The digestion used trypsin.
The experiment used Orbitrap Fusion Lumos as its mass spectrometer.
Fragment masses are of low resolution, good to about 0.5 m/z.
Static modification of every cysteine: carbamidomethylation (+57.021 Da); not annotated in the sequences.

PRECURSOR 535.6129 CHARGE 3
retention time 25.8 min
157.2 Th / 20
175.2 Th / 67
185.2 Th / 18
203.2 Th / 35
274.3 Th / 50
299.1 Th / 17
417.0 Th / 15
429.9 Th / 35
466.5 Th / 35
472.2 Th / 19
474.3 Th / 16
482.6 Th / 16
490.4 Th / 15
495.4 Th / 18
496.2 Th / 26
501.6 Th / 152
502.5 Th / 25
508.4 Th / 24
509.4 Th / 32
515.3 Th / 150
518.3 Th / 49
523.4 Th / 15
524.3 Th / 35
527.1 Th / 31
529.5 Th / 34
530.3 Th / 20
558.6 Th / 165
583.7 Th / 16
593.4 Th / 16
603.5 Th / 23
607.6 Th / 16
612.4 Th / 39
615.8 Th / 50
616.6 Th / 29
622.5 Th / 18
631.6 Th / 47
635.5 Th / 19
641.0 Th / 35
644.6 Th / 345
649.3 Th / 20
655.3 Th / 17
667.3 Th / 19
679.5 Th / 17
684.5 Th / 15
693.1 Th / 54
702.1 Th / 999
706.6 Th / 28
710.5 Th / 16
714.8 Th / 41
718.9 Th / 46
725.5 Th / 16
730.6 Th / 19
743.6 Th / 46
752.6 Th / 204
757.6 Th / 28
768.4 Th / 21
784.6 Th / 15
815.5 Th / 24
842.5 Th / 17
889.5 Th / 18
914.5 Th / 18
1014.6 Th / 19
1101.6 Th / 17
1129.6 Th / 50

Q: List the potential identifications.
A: TTDGDLAVTTRAEVR
Confidence in the match: 99%
Not ruled out: nothing close

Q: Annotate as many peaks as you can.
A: 203.2 [b2]; 274.3 [y2]; 466.5 [y8(2+)]; 501.6 [y9(2+)]; 558.6 [y10(2+)]; 603.5 [b6]; 612.4 [y5-H2O]; 615.8 [y11(2+)]; 644.6 [y12(2+)]; 693.1 [y13-H2O(2+)]; 702.1 [y13(2+)]; 743.6 [y14-H2O(2+)]; 752.6 [y14(2+)]; 815.5 [y7-NH3]

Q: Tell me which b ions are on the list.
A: b2 and b6.

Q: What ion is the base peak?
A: You are looking at y13(2+) at m/z 702.1, which corresponds to the last 13 residues (DGDLAVTTRAEVR), charge 2+.